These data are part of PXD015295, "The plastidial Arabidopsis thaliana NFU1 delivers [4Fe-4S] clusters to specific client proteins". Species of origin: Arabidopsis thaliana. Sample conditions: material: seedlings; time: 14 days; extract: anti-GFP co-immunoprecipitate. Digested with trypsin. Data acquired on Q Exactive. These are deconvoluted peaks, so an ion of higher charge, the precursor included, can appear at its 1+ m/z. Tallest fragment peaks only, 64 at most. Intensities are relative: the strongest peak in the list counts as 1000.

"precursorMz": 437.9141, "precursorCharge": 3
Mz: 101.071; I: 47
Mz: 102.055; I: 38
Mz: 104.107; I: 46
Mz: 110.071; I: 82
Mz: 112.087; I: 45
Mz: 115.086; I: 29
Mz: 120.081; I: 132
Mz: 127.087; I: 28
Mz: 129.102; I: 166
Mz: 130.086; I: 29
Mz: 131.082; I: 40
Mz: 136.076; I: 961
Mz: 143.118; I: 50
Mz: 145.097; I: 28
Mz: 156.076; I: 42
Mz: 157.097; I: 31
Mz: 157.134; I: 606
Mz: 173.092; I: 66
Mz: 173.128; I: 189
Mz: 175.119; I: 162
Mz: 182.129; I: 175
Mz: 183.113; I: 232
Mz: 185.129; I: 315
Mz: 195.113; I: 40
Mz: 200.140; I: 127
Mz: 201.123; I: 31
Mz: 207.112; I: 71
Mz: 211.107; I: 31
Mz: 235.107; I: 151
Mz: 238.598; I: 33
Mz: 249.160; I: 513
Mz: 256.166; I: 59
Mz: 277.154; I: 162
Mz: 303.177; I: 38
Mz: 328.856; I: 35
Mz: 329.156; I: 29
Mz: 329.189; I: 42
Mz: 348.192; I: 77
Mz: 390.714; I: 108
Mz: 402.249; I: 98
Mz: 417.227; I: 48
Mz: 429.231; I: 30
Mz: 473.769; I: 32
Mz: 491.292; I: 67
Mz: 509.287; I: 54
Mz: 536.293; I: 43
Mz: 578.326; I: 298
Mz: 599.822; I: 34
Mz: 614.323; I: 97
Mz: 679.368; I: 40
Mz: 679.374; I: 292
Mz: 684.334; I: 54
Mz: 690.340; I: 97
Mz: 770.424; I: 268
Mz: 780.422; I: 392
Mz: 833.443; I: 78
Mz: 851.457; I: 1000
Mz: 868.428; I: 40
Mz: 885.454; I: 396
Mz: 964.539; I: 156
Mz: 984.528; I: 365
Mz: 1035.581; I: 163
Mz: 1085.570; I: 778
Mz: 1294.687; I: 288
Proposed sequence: LYAIATTSTSKR
Conf.: 99%
Mods: none | Bonds covered: 9 of 11 | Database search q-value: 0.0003 | Observed mass: 1310.720 Da | Residues whose order the peaks leave open: T9-K11
Identified fragments:
m/z 175.12: y1
m/z 491.29: y4
m/z 578.33: y5
m/z 679.37: y6
m/z 780.42: y7
m/z 390.71: y7++
m/z 851.46: y8
m/z 964.54: y9
m/z 1035.58: y10
m/z 599.82: y11++
m/z 277.15: b2
m/z 348.19: b3
m/z 833.44: y8-H2O
m/z 417.23: y8-H2O++
m/z 473.77: y9-H2O++
m/z 509.29: y10-H2O++
m/z 249.16: a2
m/z 145.10: internal AT-CO
m/z 157.13: internal AI-CO
m/z 173.09: internal AT
m/z 185.13: internal AI
m/z 207.11: internal YA-CO
m/z 235.11: internal YA
m/z 256.17: internal AIA
m/z 112.09: immonium R-NH3
m/z 136.08: immonium Y